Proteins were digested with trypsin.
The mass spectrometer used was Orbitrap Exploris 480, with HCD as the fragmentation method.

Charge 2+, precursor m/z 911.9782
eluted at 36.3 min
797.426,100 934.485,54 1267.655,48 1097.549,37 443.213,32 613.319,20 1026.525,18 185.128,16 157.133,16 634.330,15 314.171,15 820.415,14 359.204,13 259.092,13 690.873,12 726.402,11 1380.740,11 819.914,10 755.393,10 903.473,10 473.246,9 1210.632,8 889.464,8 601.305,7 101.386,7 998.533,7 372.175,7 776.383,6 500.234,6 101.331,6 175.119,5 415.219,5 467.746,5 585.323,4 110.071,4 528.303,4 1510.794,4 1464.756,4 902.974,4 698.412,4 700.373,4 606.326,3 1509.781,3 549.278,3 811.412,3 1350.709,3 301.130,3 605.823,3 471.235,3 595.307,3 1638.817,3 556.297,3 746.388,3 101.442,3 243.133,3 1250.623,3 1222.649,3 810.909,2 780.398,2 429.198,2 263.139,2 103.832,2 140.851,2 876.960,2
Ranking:
#1 AIEEIGLYHPVQNPSR, near certain, 99%
Modified residues: none; Molecular formula: C81H127N23O25; Calculated mass: 1821.9373 Da; Error: +2.5 ppm; Bonds covered: 13 of 15; From protein: Small ribosomal subunit protein bS16 (rpsP, D6B919); Protein positions: 33-48; Taxon: Streptomyces albidoflavus; Residues whose order the peaks leave open: A1-I2, P14-S15
Identified fragments:
110.071 → imm H
157.133 → a(2)
175.119 → y(1)
185.128 → b(2)
243.133 → IE internal
259.092 → EE internal
301.130 → YH internal
314.171 → b(3)
359.204 → y(3)
372.175 → IEE internal
415.219 → a(4)
429.198 → EEIG internal
443.213 → b(4)
467.746 → y(8)++
471.235 → GLYH internal
473.246 → y(4)
528.303 → a(5)
549.278 → y(9)++
556.297 → b(5)
585.323 → a(6)
595.307 → b(6)-H2O
601.305 → y(5)
605.823 → y(10)++
606.326 → y(10)++ M+1
613.319 → b(6)
634.330 → y(11)++
690.873 → y(12)++
698.412 → a(7)
700.373 → y(6)
726.402 → b(7)
746.388 → y(13)-H2O++
755.393 → y(13)++
780.398 → y(7)-NH3
797.426 → y(7)
810.909 → y(14)-H2O++
811.412 → y(14)-H2O++ M+1
819.914 → y(14)++
820.415 → y(14)++ M+1
889.464 → b(8)
902.974 → p-H2O++
934.485 → y(8)
998.533 → a(9)
1026.525 → b(9)
1097.549 → y(9)
1210.632 → y(10)
1222.649 → b(11)
1250.623 → y(11)-NH3
1267.655 → y(11)
1350.709 → b(12)
1380.740 → y(12)
1464.756 → b(13)
1509.781 → y(13)
1510.794 → y(13) M+1
1638.817 → y(14)